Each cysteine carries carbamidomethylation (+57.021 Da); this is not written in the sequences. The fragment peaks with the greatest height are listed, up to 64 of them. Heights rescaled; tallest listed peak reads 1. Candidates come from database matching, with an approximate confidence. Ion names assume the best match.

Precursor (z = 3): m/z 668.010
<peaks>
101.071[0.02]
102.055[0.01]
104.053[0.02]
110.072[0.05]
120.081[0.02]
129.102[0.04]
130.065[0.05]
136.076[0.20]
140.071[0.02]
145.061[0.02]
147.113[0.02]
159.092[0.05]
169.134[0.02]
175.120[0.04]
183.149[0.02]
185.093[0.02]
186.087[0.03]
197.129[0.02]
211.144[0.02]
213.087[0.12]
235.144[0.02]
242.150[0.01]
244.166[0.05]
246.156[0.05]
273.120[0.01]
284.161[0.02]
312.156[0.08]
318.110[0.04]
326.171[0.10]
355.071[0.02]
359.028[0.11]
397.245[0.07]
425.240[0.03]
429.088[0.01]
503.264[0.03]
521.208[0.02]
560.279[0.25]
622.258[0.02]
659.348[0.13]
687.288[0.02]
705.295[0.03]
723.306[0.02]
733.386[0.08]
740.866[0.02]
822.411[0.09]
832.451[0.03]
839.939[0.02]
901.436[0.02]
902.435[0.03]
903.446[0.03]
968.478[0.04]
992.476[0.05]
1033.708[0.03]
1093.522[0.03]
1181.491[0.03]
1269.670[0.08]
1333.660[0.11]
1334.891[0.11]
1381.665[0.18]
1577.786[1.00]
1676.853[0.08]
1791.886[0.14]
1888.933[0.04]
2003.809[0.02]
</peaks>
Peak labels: {"175.12": "y1", "968.48": "y10", "1381.67": "y13", "740.87": "y14++", "1577.79": "y15", "1676.85": "y16", "1791.89": "y17", "1888.93": "y18", "211.14": "b2", "326.17": "b3", "425.24": "b4", "183.15": "a2", "397.25": "a4", "169.13": "internal VP-CO", "185.09": "internal PS", "197.13": "internal VP", "213.09": "internal PD", "312.16": "internal PDV"}
Sequence: LPDVPVPCRPPPSSSSPGR
ID confidence: confident
Alternatives: -
Formula: C86H140N26O27S
Backbone bonds with an ion: 8 of 18
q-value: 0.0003
Taxon: Trypanosoma brucei
Precursor neutral mass: 2001.008 Da
Order not fixed by the main ion series: P7-R9, P10-G18

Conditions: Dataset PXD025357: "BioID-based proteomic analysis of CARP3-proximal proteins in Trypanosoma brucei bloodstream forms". Species sampled: Trypanosoma brucei. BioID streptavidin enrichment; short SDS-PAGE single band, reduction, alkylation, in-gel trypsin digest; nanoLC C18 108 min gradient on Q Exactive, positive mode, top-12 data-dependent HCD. Conditions of this sample: material: cells; time: bloodstream form. Digestion of the proteins employed trypsin. Mass spectrometer: Q Exactive. The software merged each recognised isotope cluster into one peak at charge 1.